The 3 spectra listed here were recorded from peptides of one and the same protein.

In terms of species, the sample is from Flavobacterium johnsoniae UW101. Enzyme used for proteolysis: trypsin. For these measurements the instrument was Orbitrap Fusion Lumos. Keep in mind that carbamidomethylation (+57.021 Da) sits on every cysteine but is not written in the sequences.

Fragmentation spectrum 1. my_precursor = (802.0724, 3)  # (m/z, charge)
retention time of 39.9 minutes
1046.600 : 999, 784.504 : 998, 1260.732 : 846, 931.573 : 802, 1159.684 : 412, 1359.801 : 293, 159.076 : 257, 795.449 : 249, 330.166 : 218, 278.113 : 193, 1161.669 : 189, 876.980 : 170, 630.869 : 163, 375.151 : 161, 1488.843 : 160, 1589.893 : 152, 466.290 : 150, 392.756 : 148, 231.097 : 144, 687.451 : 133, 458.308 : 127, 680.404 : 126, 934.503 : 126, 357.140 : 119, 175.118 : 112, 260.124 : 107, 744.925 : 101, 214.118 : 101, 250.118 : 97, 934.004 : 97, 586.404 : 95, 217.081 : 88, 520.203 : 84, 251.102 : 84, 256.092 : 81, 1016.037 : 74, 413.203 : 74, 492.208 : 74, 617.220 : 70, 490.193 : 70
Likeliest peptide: TGTDYNYTEVTIDFPTKALVR (confidence 99%)
Annotation: 1046.600 y9+, 784.504 y7+, 1260.732 y11+, 931.573 y8+, 1159.684 y10+, 1359.801 y12+, 159.076 b2+, 795.449 y14++, 330.166 internal-TEV, 278.113 internal-YN, 876.980 y15++, 630.869 y11++, 375.151 b4+, 1488.843 y13+, 1589.893 y14+, 466.290 y8++, 392.756 y7++, 231.097 internal-TE, 687.451 y6+, 458.308 y4+, 680.404 y12++, 934.503 y16++ M+1, 357.140 b4-H2O+, 175.118 y1+, 260.124 b3+, 744.925 y13++, 250.118 internal-YN-CO, 934.004 y16++, 586.404 y5+, 217.081 internal-TD, 520.203 b5-H2O+

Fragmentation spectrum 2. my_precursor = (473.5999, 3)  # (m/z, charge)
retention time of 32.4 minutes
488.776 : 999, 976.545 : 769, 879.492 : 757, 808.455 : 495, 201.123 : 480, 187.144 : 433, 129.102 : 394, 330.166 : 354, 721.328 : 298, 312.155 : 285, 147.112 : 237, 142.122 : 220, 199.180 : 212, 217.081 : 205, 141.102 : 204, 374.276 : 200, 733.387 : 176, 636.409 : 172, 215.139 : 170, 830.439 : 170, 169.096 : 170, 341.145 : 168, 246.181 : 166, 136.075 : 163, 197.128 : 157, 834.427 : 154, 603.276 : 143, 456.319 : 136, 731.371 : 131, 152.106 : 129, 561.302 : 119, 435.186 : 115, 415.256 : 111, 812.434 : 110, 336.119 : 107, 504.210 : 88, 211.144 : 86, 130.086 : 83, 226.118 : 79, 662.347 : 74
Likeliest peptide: LTDIPAGDYVKVK (confidence 99%)
Annotation: 488.776 y9++, 976.545 y9+, 879.492 y8+, 808.455 y7+, 187.144 a2+, 129.102 y1-H2O+, 330.166 b3+, 312.155 b3-H2O+, 147.112 y1+, 217.081 internal-TD, 141.102 internal-PA-CO, 374.276 y3+, 636.409 y5+, 215.139 b2+, 169.096 internal-PA, 341.145 internal-PAGD, 246.181 y2+, 136.075 imm(Y), 197.128 b2-H2O+, 603.276 internal-PAGDYV, 456.319 y4-NH3+, 435.186 internal-GDYV, 336.119 internal-GDY, 504.210 internal-PAGDY, 211.144 internal-IP, 130.086 y1-NH3+, 226.118 internal-PAG

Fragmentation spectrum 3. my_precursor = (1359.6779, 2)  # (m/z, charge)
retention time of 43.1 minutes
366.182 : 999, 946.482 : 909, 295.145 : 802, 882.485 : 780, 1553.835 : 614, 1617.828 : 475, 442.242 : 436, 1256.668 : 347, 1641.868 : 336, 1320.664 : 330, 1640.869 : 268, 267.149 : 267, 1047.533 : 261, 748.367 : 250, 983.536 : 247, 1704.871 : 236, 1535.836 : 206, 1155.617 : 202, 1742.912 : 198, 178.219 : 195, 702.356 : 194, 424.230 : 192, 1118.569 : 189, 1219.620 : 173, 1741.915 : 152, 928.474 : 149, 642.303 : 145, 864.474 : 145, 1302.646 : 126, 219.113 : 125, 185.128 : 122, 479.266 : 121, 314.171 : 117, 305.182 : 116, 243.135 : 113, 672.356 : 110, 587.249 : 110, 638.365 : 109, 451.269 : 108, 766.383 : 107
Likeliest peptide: FFALEGTFTSPTVTTATPFM(ox)IHTGK (confidence 99%)
Annotation: 366.182 b3+, 946.482 y8+, 295.145 b2+, 882.485 y8-CH4SO+, 1553.835 y15-CH4SO+, 1617.828 y15+, 442.242 y4+, 1256.668 y12-CH4SO+, 1641.868 y16-CH4SO+ M+1, 1320.664 y12+, 1640.869 y16-CH4SO+, 267.149 a2+, 1047.533 y9+, 748.367 b7-H2O+, 983.536 y9-CH4SO+, 1704.871 y16+, 1155.617 y11-CH4SO+, 1742.912 y17-CH4SO+ M+1, 702.356 y6+, 424.230 y4-H2O+, 1118.569 y10+, 1219.620 y11+, 1741.915 y17-CH4SO+, 928.474 y8-H2O+, 642.303 internal-PFM(ox)IH, 1302.646 y12-H2O+, 219.113 internal-FA, 185.128 internal-AL, 479.266 b4+, 314.171 internal-ALE, 305.182 y3+, 243.135 internal-LE, 638.365 y6-CH4SO+, 451.269 a4+, 766.383 b7+

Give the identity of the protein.
Hypothetical lipoprotein (Fjoh_5006, A5F9W8).

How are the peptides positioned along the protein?
LTDIPAGDYVKVK (108-120), FFALEGTFTSPTVTTATPFMIHTGK (159-183), TGTDYNYTEVTIDFPTKALVR (184-204).

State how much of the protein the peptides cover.
The coverage comes to 59 of 266 residues, or 22%.